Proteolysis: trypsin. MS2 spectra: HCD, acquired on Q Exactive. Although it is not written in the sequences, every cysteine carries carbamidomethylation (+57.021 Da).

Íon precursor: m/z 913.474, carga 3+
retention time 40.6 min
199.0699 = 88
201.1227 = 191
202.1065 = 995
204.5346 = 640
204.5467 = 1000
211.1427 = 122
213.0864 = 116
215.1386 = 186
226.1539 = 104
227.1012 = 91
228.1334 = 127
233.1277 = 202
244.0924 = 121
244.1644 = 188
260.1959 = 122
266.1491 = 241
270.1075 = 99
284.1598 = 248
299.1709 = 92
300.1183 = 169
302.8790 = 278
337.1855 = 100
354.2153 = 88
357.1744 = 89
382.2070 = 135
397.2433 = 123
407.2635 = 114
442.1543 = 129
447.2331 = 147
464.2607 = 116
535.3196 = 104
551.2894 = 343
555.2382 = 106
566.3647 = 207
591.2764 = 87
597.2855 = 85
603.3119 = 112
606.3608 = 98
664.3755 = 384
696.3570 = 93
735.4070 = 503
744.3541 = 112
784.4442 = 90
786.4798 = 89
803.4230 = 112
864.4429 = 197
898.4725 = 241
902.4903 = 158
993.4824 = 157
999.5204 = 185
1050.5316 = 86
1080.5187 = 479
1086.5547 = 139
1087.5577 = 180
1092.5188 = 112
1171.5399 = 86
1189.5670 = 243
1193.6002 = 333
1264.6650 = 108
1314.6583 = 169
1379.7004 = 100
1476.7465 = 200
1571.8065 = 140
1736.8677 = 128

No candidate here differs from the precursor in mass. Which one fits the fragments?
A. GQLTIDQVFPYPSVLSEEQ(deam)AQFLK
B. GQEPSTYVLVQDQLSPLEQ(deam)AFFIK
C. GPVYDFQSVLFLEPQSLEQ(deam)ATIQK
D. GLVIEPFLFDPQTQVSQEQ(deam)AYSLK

Option A. The number of matched b and y ions is 13 for A, 2 for B, 1 for C and 1 for D.

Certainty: probable
Matched peaks:
y2	260.1959
int PSV-H2O	266.1491
int PSV	284.1598
b3	299.1709
int IDQ	357.1744
b4-H2O	382.2070
int PSVL	397.2433
y3	407.2635
y4	535.3196
y5	606.3608
y6	735.4070
y7	864.4429
y8	993.4824
y9	1080.5187
y10	1193.6002
y12	1379.7004
y13	1476.7465
y15	1736.8677